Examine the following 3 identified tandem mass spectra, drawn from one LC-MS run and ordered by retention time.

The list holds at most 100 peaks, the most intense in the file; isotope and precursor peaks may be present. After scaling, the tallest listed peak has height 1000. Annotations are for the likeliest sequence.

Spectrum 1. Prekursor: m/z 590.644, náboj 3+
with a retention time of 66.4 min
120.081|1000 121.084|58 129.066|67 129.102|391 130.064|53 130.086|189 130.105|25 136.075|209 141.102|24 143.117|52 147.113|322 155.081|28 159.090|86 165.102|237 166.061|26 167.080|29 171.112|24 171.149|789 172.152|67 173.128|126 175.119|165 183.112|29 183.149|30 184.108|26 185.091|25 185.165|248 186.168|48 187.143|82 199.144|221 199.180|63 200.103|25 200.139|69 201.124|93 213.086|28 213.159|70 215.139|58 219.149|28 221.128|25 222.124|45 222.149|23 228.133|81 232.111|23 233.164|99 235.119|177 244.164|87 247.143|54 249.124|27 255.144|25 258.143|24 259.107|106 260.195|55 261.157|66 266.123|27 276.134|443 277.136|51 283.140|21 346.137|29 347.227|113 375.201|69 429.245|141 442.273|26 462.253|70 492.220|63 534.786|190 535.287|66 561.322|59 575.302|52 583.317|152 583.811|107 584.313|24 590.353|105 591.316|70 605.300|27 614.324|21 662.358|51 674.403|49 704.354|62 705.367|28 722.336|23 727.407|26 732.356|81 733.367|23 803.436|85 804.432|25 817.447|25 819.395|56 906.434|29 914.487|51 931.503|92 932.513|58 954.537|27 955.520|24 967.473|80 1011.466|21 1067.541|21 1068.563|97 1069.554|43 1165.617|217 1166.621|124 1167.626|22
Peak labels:
- 147.113: y1
- 260.195: y2
- 347.227: y3
- 462.253: y4
- 561.322: y5
- 674.403: y6
- 803.436: y7
- 931.503: y8
- 1068.563: y9
- 534.786: y9^2
- 1165.617: y10
- 583.317: y10^2
- 199.144: b2
- 605.300: b5
- 967.473: b8
- 129.102: y1-H2O
- 130.086: y1-NH3
- 914.487: y8-NH3
- 704.354: y12-NH3^2
- 171.149: a2
- 173.128: internal SL-CO
- 183.112: internal SL-H2O
- 185.165: internal IV-CO
- 201.124: internal SL
- 213.159: internal IV
- 219.149: internal VF-CO
- 235.119: internal PH
- 247.143: internal VF
- 266.123: internal HQ
- 276.134: internal FQ
- 375.201: internal VFQ
- 492.220: internal PHQE
- 120.081: imm(F)
- 121.084: imm(F) M+1
- 130.105: y1-H2O M+1
- 172.152: a2 M+1
- 186.168: internal IV-CO M+1
- 277.136: internal FQ M+1
- 535.287: y9^2 M+1
- 804.432: y7 M+1
- 932.513: y8 M+1
- 1166.621: y10 M+1
- 1167.626: y10 M+2
Proposed peptides:
1. VVFQMPHQEIVDSLK, very high, 99%
Chemical formula: C80H128N20O23S
Calculated monoisotopic mass: 1768.9182 Da
Bond coverage: 11 of 14
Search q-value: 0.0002

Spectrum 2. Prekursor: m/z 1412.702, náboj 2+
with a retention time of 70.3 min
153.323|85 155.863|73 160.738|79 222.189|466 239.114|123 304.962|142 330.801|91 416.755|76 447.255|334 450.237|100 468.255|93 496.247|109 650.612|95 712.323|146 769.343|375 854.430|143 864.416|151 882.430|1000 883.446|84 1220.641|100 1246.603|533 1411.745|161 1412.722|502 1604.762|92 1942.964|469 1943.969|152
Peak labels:
- 447.255: y4
- 1246.603: y12
- 1604.762: y16
- 1942.964: y19
- 239.114: b2
- 496.247: b5
- 712.323: b7
- 769.343: b8
- 882.430: b9
- 1220.641: b12
- 864.416: b9-H2O
- 468.255: a5
- 854.430: a9
- 1943.969: y19 M+1
Proposed peptides:
1. THSGLTDGIPLQSISAPGSGIWSDGKDK, high, 90%
Chemical formula: C122H194N34O43
Calculated monoisotopic mass: 2823.4039 Da
Bond coverage: 8 of 27
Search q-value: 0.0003

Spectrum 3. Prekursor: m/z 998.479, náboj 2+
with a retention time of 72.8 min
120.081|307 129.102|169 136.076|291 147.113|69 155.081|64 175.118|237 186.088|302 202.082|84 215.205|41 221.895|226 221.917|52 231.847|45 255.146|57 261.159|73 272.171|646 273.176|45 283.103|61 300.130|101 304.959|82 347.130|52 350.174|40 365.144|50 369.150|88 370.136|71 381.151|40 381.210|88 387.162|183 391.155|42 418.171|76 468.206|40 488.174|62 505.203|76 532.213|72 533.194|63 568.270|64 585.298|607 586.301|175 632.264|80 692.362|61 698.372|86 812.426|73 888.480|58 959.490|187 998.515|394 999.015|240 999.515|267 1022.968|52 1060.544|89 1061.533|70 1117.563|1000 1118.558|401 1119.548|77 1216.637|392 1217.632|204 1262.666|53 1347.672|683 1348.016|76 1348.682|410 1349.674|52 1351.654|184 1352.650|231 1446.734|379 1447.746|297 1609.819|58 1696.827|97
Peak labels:
- 175.118: y1
- 272.171: y2
- 585.298: y5
- 812.426: y7
- 959.490: y8
- 1060.544: y9
- 1117.563: y10
- 1216.637: y11
- 1347.672: y12
- 1446.734: y13
- 1609.819: y14
- 1696.827: y15
- 186.088: b2
- 300.130: b3
- 387.162: b4
- 255.146: y2-NH3
- 568.270: y5-NH3
- 283.103: b3-NH3
- 369.150: b4-H2O
- 370.136: b4-NH3
- 532.213: b5-H2O
- 533.194: b5-NH3
- 632.264: b6-NH3
- 202.082: internal NS
- 365.144: internal NSY
- 120.081: imm(F)
- 136.076: imm(Y)
- 273.176: y2 M+1
- 586.301: y5 M+1
- 1118.558: y10 M+1
- 1217.632: y11 M+1
- 1348.682: y12 M+1
- 1349.674: y12 M+2
- 1447.746: y13 M+1
Proposed peptides:
1. NANSYVMVGTFNLPSEPR, very high, 99%
Chemical formula: C87H134N24O28S
Calculated monoisotopic mass: 1994.9520 Da
Bond coverage: 13 of 17
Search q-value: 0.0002

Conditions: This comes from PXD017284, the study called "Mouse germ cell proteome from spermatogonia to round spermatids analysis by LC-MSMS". Source organism: Mus musculus. Sample conditions: material: male germ cells; fraction: fraction 4. The enzyme used for digestion was trypsin. Instrument: Q Exactive HF (fragmentation by HCD).